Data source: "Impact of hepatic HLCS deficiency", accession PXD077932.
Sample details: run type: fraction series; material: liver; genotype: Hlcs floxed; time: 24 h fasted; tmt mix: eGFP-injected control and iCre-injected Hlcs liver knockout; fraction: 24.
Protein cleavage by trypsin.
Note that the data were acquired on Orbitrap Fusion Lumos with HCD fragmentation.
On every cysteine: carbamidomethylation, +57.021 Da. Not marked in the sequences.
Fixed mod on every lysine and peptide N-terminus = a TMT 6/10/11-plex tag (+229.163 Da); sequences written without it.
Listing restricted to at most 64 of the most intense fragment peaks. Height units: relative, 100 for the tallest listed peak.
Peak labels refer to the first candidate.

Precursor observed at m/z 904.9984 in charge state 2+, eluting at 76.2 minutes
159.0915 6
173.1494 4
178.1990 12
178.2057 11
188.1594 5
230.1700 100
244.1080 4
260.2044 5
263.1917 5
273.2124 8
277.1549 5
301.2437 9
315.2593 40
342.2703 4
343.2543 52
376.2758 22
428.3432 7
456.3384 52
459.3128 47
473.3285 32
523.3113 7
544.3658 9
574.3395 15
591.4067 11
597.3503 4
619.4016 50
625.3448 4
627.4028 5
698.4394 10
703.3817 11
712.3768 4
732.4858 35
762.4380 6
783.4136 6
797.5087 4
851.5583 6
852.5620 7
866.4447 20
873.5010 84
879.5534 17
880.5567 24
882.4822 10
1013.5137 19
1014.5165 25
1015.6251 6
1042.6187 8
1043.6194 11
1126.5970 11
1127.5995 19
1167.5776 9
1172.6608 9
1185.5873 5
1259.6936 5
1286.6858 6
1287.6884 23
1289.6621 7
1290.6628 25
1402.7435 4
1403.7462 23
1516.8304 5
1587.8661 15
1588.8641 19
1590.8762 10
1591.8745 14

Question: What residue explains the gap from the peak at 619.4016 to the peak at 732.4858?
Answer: The gap equals 113.0842 and corresponds to leucine or isoleucine (L/I), which has a residue mass of 113.0841.

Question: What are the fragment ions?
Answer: 376.28: y1 +K; 523.31: y2 +M(ox); 343.25: b1 +I; 456.34: b2 +L; 619.40: b3 +Y; 732.49: b4 +L; 879.55: b5 +F; 1042.62: b6 +Y; 1286.69: b8 +ED; 459.31: y2-64; 574.34: y3-64; 703.38: y4-64; 866.44: y5-64; 1013.51: y6-64; 1126.60: y7-64; 1289.66: y8-64; 1402.74: y9-64; 315.26: a1; 428.34: a2; 591.41: a3; 851.56: a5; 230.17: tag ion

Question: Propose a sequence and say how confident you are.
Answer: ILYLFYEDM(ox)K
Est. probability: 99%

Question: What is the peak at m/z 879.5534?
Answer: What appears at m/z 879.5534 is b5, namely the first 5 residues (ILYLF), charge 1+.

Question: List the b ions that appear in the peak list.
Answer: b1, b2, b3, b4, b5, b6 and b8.

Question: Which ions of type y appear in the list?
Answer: y1 and y2.